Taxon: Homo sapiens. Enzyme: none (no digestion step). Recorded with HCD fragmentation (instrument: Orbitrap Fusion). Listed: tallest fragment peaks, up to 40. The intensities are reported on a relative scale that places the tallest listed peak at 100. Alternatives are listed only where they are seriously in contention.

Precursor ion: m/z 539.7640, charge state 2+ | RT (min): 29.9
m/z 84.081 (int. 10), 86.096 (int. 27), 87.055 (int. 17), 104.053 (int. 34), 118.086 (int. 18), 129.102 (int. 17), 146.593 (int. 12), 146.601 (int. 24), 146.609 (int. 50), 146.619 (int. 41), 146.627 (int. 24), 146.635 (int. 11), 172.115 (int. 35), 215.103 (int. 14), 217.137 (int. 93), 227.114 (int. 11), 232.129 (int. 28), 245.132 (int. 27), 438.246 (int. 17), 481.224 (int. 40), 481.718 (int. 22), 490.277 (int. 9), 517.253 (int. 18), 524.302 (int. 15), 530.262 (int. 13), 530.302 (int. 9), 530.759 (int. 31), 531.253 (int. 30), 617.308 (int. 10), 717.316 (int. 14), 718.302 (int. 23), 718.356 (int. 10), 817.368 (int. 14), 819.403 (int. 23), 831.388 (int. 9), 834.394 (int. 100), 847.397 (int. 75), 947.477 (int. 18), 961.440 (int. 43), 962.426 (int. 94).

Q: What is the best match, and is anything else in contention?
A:
1. MISRETENV	very strong, 99%

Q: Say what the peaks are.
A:
834.394,y7+
217.137,a2+
847.397,b7+
961.440,b8+
481.224,b8++
104.053,immonium M
530.759,precursor-H2O++
531.253,precursor-NH3++
232.129,y2+
245.132,b2+
86.096,immonium L/I
819.403,a7+
118.086,y1+
947.477,y8+
87.055,immonium N
817.368,y7-NH3+
215.103,y2-NH3+
718.356,b6+
617.308,b5+